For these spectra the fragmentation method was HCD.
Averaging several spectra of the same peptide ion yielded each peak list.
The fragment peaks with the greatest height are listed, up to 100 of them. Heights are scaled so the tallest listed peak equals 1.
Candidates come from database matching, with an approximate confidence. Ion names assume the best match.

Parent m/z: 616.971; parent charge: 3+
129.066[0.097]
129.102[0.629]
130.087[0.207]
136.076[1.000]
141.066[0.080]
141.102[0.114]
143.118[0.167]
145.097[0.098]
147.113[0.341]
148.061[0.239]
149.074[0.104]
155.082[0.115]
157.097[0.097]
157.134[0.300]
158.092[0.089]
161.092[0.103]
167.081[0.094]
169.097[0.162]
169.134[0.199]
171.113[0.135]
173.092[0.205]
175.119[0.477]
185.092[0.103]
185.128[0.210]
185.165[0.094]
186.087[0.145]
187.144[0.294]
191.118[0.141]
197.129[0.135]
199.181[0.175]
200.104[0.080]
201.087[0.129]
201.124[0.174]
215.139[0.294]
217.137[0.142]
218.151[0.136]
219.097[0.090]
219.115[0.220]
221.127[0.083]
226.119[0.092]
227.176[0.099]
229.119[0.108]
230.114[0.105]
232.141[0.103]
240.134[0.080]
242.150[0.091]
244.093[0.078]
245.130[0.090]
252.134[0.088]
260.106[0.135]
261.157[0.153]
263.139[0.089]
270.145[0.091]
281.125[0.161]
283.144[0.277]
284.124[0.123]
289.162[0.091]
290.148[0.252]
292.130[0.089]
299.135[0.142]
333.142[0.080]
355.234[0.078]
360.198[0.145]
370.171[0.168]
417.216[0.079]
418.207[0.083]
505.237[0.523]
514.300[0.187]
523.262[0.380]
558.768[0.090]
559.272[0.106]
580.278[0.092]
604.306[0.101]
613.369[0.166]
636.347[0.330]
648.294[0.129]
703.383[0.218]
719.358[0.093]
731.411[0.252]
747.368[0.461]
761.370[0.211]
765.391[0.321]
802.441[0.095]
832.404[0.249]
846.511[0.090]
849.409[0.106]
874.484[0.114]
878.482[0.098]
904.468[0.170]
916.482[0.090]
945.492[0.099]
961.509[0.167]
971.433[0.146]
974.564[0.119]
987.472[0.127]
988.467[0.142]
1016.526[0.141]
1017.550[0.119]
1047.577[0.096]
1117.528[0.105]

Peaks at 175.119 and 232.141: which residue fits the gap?
Gap 57.022: glycine (G), residue mass 57.021.

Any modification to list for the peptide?
No, none to report.

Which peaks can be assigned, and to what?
{"immonium Y": 136.08, "y1+": 175.12, "y4+": 523.26, "y5+": 636.35, "y6+": 765.39, "a2+": 157.13, "b2+": 185.13, "b10+": 971.43, "y3+": 360.20, "internal PGE": 284.12, "internal AGT": 230.11, "y2+": 232.14, "y7+": 878.48, "b3+": 242.15, "y1-NH3+": 158.09}

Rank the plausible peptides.
  LAGTEESPGEIELYQGR (99%)

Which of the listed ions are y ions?
y1, y2, y3, y4, y5, y6 and y7.

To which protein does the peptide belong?
Inosine-5'-monophosphate dehydrogenase (guaB, P0ADG7), residues 364 to 380.